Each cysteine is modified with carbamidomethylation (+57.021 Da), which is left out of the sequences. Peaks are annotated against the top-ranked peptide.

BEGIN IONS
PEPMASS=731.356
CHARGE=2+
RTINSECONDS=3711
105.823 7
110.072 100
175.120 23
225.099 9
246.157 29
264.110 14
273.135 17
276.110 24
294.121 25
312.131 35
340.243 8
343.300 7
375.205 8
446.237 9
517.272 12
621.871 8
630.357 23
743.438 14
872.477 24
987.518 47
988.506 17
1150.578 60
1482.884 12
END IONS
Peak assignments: {"y1 +R": 175.120, "y2 +A": 246.157, "y3 +E": 375.205, "y4 +A": 446.237, "y5 +A": 517.272, "y6 +L": 630.357, "y7 +L": 743.438, "y8 +E": 872.477, "y9 +D": 987.518, "y10 +Y": 1150.578, "b3 +SSH": 312.131, "b3-H2O": 294.121, "internal SH": 225.099, "immonium H": 110.072}
Match: SSHYDELLAAEAR - 99%
PTMs: none; Chemical formula: C62H96N18O23; Organism: Homo sapiens; Neutral mass: 1460.697 Da

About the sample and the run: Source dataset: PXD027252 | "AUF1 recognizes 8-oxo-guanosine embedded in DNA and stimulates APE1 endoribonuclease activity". The sample under study is from Homo sapiens. Digestion enzyme: trypsin. Fragment spectra were generated by HCD and measured on Q Exactive.